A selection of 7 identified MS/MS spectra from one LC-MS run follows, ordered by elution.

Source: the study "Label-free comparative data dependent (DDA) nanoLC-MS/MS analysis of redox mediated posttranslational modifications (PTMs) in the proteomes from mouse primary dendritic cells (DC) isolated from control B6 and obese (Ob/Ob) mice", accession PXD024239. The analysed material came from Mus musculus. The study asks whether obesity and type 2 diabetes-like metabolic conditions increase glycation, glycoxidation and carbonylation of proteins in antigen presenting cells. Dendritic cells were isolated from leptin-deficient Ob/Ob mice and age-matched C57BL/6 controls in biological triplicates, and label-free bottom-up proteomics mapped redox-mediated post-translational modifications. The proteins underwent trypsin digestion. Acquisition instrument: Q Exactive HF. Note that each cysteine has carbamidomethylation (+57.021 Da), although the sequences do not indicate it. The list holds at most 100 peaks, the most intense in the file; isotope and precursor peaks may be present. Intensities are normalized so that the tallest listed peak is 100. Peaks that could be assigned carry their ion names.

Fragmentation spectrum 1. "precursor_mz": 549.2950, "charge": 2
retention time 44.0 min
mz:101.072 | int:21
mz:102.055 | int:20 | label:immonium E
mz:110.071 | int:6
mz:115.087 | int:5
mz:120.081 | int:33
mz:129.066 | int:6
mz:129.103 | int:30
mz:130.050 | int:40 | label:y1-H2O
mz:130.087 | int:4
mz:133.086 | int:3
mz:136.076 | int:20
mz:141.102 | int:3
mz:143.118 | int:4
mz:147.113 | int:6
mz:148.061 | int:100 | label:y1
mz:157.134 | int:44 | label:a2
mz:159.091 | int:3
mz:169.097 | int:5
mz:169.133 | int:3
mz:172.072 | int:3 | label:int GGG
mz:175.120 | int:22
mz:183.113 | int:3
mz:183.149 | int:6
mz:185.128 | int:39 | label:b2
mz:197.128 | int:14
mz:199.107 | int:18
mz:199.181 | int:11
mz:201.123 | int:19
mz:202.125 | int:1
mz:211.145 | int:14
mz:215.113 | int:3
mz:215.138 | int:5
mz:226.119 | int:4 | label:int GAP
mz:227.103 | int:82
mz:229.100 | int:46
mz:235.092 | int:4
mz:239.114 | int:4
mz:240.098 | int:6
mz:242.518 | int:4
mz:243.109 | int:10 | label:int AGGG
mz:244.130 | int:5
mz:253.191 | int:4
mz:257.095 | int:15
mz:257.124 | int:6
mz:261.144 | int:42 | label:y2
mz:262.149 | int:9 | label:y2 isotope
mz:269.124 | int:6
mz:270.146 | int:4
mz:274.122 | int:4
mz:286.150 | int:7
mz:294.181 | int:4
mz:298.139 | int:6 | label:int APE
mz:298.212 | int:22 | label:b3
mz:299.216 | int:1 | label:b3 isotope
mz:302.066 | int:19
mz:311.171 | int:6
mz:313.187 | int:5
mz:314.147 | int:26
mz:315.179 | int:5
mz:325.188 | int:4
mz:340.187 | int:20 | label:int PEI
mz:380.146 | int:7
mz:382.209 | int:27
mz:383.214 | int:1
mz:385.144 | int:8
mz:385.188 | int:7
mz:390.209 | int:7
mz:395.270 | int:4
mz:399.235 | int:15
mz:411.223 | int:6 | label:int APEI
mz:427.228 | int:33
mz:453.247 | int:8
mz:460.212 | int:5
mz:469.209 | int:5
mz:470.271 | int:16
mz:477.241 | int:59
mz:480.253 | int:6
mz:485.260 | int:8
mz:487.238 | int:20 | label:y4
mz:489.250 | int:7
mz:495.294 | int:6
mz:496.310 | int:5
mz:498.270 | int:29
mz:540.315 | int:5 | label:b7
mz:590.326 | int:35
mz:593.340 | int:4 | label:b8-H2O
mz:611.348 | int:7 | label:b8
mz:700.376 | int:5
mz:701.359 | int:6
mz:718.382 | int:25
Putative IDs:
1. ALIAGGGAPEIE (confidence 99%)
PTMs: none
Precursor error: -0.9 ppm
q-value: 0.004
Taxon: Mus musculus

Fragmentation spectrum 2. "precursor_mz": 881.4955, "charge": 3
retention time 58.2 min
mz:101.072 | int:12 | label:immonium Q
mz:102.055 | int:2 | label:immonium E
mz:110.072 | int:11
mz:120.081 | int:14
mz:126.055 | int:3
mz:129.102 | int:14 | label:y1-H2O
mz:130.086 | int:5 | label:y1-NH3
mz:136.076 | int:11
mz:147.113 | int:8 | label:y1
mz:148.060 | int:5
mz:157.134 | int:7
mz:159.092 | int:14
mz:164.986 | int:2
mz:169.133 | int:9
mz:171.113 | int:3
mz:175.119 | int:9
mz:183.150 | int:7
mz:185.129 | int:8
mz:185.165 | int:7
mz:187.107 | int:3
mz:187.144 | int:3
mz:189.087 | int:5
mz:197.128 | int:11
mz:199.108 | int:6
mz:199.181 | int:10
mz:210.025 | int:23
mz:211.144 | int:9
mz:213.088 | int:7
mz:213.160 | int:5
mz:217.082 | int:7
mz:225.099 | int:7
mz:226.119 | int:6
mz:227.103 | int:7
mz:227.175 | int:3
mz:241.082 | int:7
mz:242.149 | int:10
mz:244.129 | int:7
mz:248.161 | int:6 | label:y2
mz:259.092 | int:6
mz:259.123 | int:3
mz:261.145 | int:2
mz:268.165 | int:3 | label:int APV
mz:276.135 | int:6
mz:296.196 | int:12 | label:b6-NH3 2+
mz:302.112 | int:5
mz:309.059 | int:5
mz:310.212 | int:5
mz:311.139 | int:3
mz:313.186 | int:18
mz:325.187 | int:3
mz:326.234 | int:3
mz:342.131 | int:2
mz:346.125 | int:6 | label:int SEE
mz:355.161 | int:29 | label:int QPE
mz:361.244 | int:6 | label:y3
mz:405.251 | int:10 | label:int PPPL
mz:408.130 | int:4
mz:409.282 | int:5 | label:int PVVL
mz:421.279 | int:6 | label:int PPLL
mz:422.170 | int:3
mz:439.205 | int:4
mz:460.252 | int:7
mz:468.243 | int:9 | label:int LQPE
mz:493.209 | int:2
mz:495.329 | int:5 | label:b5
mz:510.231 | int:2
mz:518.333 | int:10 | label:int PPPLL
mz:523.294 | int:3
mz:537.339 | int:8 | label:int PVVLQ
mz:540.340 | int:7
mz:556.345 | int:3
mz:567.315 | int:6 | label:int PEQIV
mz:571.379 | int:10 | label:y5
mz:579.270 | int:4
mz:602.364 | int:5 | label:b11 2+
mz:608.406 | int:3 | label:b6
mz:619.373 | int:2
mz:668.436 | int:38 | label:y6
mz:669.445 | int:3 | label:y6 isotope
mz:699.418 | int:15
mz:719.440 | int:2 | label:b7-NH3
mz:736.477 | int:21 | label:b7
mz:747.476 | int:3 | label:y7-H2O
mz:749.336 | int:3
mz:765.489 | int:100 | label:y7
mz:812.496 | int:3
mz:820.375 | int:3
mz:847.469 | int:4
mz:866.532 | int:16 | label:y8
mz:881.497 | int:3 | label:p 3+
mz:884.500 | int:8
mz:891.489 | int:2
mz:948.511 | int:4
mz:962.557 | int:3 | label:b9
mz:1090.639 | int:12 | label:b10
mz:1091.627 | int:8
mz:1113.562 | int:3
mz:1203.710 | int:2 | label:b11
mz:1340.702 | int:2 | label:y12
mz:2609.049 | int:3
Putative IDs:
1. KAPVVLQPEQIVSEEETPPPLLTK (confidence 99%)
PTMs: none
Precursor error: +2.6 ppm
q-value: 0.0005
Taxon: Mus musculus

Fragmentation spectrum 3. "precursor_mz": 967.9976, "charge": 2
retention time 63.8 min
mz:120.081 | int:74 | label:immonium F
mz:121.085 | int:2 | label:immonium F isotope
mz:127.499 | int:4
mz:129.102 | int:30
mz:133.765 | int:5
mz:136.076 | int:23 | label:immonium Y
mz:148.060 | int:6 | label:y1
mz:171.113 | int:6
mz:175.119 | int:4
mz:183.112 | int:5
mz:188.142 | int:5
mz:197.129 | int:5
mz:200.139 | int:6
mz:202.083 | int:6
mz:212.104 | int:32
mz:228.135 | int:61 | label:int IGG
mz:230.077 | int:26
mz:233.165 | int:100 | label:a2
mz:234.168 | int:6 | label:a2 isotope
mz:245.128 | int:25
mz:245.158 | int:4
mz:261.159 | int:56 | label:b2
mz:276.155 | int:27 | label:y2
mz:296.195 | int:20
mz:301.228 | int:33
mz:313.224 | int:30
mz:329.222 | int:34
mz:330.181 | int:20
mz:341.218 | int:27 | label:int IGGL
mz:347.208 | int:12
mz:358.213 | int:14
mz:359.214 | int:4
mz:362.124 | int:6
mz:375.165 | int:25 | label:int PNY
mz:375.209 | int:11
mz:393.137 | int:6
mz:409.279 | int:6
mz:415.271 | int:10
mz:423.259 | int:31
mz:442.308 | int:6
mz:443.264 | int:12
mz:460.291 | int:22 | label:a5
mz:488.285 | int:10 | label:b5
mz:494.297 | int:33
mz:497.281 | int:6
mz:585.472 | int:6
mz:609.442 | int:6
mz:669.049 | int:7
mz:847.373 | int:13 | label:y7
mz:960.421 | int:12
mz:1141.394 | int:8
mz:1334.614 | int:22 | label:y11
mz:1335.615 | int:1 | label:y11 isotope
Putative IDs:
1. LFIGGLPNYLNDDQVKE (confidence 90%)
PTMs: none
Precursor error: +1.1 ppm
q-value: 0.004
Taxon: Mus musculus

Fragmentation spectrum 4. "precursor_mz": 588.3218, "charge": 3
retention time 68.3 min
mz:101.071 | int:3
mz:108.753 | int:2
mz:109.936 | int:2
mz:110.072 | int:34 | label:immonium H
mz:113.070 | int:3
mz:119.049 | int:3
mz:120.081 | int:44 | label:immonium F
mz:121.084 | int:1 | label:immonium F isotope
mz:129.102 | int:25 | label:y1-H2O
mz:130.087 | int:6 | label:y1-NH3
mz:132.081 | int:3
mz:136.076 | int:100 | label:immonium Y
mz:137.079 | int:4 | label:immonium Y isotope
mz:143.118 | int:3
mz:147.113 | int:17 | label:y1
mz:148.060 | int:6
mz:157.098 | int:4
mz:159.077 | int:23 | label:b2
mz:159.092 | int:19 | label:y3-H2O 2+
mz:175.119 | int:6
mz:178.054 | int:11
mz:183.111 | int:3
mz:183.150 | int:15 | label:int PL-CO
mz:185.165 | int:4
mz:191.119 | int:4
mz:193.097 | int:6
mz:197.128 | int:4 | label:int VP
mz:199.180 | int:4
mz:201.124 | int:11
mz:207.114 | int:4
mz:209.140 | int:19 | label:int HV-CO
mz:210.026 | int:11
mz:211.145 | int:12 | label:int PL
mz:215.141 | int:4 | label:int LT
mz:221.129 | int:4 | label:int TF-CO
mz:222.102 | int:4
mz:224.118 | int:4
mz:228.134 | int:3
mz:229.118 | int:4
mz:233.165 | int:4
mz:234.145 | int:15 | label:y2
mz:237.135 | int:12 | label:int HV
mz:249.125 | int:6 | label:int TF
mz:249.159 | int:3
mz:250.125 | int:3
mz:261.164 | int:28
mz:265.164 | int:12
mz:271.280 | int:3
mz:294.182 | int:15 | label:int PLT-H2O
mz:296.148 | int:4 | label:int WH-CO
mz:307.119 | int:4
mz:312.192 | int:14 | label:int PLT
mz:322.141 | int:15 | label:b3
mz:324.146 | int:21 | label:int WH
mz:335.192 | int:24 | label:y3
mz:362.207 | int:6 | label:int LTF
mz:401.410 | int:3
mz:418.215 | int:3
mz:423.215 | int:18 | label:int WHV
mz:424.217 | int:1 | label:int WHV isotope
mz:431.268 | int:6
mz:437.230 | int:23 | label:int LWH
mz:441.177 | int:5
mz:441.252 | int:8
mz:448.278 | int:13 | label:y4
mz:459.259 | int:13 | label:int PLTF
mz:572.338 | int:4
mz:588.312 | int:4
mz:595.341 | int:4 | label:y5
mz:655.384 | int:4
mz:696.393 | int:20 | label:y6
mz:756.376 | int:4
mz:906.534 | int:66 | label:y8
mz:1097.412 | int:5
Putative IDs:
1. TGYLWHVPLTFITSK (confidence 99%)
PTMs: none
Precursor error: -1.0 ppm
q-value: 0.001
Taxon: Mus musculus

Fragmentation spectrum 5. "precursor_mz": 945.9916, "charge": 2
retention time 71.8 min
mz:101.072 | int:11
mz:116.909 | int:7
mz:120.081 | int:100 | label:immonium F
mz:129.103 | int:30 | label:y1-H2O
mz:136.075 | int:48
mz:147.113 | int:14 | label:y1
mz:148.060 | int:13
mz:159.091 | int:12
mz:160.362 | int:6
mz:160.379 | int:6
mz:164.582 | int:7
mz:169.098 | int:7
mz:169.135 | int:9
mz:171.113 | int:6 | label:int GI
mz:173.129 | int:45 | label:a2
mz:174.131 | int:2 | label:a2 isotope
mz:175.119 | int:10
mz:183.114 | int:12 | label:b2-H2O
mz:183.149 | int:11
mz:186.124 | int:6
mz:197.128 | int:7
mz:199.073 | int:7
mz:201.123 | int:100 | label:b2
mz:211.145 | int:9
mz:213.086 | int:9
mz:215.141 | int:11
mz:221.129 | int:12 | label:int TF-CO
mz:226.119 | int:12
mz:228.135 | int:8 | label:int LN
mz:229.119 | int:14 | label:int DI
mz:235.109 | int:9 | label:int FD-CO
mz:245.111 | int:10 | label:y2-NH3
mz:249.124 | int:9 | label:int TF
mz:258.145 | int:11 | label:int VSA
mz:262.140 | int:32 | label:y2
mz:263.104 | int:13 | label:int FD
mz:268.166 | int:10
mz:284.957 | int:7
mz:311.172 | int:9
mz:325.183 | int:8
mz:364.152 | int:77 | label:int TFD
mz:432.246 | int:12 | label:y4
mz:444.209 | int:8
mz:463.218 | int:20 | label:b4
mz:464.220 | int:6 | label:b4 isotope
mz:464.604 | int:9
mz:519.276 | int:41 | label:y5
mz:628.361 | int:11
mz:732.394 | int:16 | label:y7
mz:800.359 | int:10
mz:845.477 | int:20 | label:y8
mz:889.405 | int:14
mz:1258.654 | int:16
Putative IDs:
1. VTFDIDANGILNVSAVDK (confidence 90%)
PTMs: none
Precursor error: -2.5 ppm
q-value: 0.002
Taxon: Mus musculus

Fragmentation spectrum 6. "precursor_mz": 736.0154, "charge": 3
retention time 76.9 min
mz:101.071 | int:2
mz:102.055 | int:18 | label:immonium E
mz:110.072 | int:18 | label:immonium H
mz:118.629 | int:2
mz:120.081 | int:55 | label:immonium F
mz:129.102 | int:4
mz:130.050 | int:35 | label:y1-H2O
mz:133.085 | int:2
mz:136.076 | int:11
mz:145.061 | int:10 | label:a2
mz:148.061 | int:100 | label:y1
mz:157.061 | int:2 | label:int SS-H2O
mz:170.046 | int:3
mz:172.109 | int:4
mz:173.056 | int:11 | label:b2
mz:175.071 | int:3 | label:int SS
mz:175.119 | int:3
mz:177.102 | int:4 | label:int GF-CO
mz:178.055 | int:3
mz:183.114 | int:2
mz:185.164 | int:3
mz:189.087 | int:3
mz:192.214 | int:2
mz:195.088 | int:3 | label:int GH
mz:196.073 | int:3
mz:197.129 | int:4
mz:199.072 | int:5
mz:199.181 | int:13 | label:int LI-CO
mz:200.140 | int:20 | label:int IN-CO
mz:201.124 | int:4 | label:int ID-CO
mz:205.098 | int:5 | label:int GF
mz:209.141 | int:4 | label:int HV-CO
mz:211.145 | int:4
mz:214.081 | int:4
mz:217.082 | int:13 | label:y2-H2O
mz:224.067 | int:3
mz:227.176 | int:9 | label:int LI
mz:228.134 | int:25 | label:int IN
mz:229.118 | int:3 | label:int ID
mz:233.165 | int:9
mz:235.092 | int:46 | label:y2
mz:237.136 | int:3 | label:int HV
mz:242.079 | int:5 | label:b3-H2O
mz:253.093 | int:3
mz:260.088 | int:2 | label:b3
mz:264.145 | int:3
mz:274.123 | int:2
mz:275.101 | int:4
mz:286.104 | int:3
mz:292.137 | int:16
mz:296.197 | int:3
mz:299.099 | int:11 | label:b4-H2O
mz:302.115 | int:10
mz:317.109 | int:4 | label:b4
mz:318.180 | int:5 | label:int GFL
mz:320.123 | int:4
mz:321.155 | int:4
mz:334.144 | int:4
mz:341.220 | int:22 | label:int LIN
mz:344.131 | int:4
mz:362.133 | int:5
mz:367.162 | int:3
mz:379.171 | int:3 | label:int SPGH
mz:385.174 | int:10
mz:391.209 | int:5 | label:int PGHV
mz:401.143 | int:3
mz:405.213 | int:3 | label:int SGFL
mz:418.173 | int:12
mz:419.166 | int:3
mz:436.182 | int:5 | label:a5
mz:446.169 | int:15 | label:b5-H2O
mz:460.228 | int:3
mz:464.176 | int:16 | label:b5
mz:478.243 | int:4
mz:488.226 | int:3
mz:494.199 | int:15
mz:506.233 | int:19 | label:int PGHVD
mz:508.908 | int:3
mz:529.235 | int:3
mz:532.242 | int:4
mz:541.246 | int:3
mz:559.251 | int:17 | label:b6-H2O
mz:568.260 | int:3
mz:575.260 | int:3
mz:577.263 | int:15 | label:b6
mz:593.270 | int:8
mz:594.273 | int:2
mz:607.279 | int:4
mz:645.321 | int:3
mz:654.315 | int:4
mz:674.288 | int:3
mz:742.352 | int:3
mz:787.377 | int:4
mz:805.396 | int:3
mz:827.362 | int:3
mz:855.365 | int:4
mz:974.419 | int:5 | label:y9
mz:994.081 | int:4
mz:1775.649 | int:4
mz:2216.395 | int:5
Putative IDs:
1. DGSGFLINLIDSPGHVDFSSE (confidence 90%)
PTMs: none
Precursor error: +0.8 ppm
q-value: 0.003
Taxon: Mus musculus

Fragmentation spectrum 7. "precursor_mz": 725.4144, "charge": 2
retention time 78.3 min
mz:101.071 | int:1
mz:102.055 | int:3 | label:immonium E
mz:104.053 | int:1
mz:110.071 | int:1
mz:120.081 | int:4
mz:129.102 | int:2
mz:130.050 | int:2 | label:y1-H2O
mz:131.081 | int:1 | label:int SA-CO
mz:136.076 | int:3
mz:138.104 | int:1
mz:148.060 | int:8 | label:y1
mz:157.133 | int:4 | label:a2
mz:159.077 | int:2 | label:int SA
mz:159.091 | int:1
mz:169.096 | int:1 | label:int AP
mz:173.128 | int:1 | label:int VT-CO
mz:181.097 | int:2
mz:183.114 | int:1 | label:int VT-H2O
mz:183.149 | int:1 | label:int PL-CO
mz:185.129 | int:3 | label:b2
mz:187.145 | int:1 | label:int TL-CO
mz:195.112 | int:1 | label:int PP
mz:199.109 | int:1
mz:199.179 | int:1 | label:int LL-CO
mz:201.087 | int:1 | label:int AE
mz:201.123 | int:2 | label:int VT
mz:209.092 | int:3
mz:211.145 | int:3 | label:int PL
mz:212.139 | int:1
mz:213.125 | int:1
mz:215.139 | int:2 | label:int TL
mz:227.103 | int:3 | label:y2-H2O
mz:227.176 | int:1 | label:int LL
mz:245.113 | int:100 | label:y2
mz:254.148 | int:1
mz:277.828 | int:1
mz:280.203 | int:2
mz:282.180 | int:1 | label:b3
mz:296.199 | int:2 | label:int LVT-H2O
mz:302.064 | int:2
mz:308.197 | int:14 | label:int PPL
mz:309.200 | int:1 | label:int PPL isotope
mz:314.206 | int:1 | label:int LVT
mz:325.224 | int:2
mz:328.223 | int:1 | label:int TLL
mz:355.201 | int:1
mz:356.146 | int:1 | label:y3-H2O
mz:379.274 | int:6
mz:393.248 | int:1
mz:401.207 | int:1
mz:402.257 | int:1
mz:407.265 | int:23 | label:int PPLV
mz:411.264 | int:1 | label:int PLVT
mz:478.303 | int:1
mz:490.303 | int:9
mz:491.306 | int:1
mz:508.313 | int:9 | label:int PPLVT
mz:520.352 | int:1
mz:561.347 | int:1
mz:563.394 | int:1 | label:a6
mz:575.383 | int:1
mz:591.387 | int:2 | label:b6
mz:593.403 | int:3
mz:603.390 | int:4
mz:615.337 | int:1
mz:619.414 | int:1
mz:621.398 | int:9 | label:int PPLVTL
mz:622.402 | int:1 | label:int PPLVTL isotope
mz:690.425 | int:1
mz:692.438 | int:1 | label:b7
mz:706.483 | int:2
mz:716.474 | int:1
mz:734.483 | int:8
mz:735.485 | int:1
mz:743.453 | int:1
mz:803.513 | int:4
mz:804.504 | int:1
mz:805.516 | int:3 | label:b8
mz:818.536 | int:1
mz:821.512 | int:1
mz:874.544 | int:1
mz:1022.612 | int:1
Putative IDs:
1. LAPPLVTLLSAEPE (confidence 85%)
PTMs: none
Precursor error: +1.1 ppm
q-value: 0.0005
Taxon: Mus musculus